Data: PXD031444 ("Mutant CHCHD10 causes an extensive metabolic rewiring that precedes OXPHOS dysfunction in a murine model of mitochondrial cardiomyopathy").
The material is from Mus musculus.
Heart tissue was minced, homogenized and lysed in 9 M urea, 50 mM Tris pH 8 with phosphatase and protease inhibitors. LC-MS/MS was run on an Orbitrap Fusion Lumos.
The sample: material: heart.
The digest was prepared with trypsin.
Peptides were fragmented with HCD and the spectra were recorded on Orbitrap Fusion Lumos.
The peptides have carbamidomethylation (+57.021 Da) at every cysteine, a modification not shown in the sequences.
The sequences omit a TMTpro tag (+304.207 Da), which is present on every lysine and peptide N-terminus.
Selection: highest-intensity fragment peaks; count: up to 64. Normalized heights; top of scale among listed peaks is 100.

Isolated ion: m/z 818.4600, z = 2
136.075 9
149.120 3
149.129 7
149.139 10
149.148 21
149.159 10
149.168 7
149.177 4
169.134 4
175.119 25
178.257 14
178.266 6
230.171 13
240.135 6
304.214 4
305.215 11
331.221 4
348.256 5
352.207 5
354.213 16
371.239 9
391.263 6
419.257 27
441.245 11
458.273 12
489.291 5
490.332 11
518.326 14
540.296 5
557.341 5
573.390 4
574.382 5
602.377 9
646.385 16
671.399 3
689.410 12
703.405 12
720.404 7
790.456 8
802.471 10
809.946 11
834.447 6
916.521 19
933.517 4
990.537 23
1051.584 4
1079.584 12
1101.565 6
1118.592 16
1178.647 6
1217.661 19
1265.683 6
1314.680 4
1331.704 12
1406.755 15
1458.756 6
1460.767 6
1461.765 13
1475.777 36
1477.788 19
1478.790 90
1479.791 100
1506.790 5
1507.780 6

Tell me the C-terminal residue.
R = arginine.

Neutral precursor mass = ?
Multiplying (m/z − 1.00728) by 2 gives a neutral mass of 1634.905 Da.

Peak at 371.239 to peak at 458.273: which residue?
They sit 87.034 apart, and that matches serine (S) (residue mass 87.032).

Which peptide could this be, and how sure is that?
NVQGVNYVSPVR (confident)

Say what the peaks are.
imm(Y) at 136.075, y1 at 175.119, whole tag at 305.215, y3-NH3 at 354.213, y3 at 371.239, a1 at 391.263, b1 at 419.257, y4-NH3 at 441.245, y4 at 458.273, a2 at 490.332, b2 at 518.326, y5 at 557.341, b3 at 646.385, b4 at 703.405, y6 at 720.404, b5 at 802.471, p-NH3++ at 809.946, y7 at 834.447, b6 at 916.521, y8 at 933.517, y9 at 990.537, a7 at 1051.584, b7 at 1079.584, y10-NH3 at 1101.565, y10 at 1118.592, b8 at 1178.647, y11 at 1217.661, b9 at 1265.683

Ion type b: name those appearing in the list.
b1, b2, b3, b4, b5, b6, b7, b8 and b9.